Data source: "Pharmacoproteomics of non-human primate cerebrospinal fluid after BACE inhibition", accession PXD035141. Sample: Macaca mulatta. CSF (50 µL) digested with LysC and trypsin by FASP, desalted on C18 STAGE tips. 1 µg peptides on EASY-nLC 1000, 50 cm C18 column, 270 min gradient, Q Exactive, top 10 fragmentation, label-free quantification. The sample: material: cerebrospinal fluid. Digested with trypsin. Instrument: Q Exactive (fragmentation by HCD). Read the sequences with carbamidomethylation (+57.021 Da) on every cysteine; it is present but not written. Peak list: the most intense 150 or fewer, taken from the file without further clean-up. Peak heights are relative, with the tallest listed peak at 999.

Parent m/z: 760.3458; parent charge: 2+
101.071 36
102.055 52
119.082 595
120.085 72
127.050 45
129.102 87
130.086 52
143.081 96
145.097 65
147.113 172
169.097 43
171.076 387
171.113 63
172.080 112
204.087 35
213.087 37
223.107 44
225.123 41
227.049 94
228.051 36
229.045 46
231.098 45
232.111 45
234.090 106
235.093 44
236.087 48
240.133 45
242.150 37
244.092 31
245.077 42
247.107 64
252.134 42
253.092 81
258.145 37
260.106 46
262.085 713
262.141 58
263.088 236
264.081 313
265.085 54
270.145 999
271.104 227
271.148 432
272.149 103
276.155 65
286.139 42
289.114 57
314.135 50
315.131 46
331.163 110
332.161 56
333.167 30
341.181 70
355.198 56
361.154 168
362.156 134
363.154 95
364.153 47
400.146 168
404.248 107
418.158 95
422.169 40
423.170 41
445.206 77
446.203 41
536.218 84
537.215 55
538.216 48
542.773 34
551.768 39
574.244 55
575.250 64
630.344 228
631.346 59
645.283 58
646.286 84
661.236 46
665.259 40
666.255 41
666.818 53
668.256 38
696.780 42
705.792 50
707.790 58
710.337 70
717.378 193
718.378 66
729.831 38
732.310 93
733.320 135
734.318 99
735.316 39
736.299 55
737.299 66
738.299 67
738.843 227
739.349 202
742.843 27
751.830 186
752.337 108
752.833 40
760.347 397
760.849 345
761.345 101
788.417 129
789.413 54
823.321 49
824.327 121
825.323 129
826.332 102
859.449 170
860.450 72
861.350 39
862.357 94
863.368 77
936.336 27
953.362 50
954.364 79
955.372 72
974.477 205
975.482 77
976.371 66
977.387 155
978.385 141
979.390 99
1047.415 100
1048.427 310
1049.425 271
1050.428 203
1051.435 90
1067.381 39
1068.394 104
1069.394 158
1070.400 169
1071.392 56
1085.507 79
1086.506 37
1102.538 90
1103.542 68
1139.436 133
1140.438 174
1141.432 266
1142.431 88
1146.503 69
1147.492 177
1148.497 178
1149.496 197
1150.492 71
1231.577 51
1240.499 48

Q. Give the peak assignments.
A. 147.113 -> y1; 276.155 -> y2; 404.248 -> y3; 630.344 -> y5; 717.378 -> y6; 788.417 -> y7; 859.449 -> y8; 974.477 -> y9; 1102.538 -> y10; 551.768 -> y10^2; 1231.577 -> y11; 666.818 -> y12^2; 710.337 -> y13^2; 289.114 -> b3; 418.158 -> b4; 661.236 -> b6; 129.102 -> y1-H2O; 130.086 -> y1-NH3; 258.145 -> y2-H2O; 1085.507 -> y10-NH3; 542.773 -> y10-H2O^2; 271.104 -> b3-H2O; 400.146 -> b4-H2O; 751.830 -> p-NH3^2; 760.347 -> p^2; 314.135 -> internal SPE; 315.131 -> internal QDA; 355.198 -> internal PEK; 101.071 -> imm Q; 102.055 -> imm E; 631.346 -> y5 iso1; 718.378 -> y6 iso1; 752.337 -> p-NH3^2 iso1; 752.833 -> p-NH3^2 iso2; 760.849 -> p^2 iso1; 761.345 -> p^2 iso2; 860.450 -> y8 iso1; 975.482 -> y9 iso1; 1086.506 -> y10-NH3 iso1; 1103.542 -> y10 iso1

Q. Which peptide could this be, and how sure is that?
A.
* (carb)-GSTEQDAASPEKEK (confidence 0.85)
* something else (confidence 0.15)

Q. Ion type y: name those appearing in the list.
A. y1, y2, y3, y5, y6, y7, y8, y9, y10, y11, y12 and y13.